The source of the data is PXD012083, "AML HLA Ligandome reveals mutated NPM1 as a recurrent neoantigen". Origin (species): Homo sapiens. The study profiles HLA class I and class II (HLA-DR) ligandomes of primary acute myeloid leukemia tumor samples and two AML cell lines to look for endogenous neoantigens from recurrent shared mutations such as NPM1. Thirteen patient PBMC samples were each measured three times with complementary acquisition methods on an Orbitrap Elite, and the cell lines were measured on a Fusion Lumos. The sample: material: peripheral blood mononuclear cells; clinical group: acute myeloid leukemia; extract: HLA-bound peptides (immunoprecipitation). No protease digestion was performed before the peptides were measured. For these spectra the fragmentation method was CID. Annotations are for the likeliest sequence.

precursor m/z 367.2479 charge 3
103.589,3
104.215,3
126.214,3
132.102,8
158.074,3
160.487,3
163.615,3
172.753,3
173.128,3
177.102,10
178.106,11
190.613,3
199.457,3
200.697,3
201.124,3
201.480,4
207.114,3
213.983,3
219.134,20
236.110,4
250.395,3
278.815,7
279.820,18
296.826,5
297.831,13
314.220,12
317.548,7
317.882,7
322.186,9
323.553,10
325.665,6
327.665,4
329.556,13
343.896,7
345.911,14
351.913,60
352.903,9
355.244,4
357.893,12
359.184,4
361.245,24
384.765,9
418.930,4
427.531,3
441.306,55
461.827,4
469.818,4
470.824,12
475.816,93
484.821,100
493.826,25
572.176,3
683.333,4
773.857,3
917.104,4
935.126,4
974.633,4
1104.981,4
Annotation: 132.102 -> y1; 201.124 -> y2-H2O; 219.134 -> y2; 361.245 -> prec-H2O+++; 384.765 -> b6++; 441.306 -> b7++; 475.816 -> b8-H2O++; 484.821 -> b8++
Peptide candidates: {"TRKIRLLSL": "75%"}
Precursor neutral mass: 1098.722 Da